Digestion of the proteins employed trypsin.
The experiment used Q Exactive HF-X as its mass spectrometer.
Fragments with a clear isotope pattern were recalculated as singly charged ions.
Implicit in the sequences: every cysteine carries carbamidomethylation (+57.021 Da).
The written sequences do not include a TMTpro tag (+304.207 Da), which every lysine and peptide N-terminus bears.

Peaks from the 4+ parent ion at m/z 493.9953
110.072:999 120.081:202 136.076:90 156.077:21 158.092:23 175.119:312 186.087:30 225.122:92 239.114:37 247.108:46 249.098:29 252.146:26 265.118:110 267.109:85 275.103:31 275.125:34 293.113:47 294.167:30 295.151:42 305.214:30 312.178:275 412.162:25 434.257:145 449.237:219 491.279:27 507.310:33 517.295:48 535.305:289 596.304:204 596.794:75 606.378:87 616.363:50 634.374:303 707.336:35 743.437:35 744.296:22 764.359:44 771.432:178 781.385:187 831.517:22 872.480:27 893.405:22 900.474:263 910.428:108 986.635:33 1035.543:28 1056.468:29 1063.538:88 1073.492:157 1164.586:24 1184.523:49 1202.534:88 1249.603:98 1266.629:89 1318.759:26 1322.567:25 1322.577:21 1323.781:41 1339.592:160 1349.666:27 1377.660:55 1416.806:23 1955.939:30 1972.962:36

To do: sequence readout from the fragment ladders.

The precursor sits at m/z 493.9953 with charge 4+, so the neutral mass is 1971.952 Da.

Take water plus a proton (19.018) as the start and read the y series from the C-terminus:
y1 175.119: +156.101 = R
y2 312.178: +137.059 = H
y3 449.237: +137.059 = H
y4 596.304: +147.067 = F
y6 781.385: +185.081 = a gap that could be A + N, or G + Q
y7 910.428: +129.043 = E
y8 1073.492: +163.064 = Y
y9 1202.534: +129.042 = E
y10 1339.592: +137.058 = H
Going from the last y ion to the whole peptide (MH+): 633.37 = residues left unassigned

b ions read from the N-terminal end; the starting point is a proton (1.007):
b1 434.257: +433.250 = E with the terminal +304.21
b2 535.305: +101.048 = T
b3 634.374: +99.069 = V
b4 771.432: +137.058 = H
b5 900.474: +129.042 = E
b6 1063.538: +163.064 = Y
b(n) 1249.603: +186.065 = a gap that could be W, or A + D, or E + G
b(n) 1377.660: +128.057 = Q

From b 1249.603, y 781.385 and the neutral mass: 57.02 = G

The match is ETVHEYEGQFHHR (calculated mass 1971.951 Da).

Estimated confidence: high, 99%
What each peak is: 175.12 y1 | 312.18 y2 | 449.24 y3 | 225.12 y3²⁺ | 596.30 y4 | 781.39 y6 | 910.43 y7 | 1073.49 y8 | 1202.53 y9 | 1339.59 y10 | 434.26 b1 | 535.31 b2 | 634.37 b3 | 771.43 b4 | 900.47 b5 | 1063.54 b6 | 596.79 b7²⁺ | 1249.60 b8 | 1377.66 b9 | 158.09 y1-NH3 | 294.17 y2-H2O | 295.15 y2-NH3 | 707.34 y5-NH3 | 764.36 y6-NH3 | 893.41 y7-NH3 | 1056.47 y8-NH3 | 1184.52 y9-H2O | 1322.57 y10-NH3 | 517.30 b2-H2O | 616.36 b3-H2O | 507.31 a2 | 606.38 a3 | 743.44 a4 | 872.48 a5 | 1035.54 a6 | 1349.67 a9 | 1972.96 precursor | 186.09 internal GQ | 239.11 internal HE-CO | 249.10 internal HE-H2O | 265.12 internal EY-CO | 267.11 internal HE | 275.10 internal EY-H2O | 275.13 internal HH | 293.11 internal EY | 110.07 imm. H | 120.08 imm. F | 136.08 imm. Y | 305.21 cleaved tag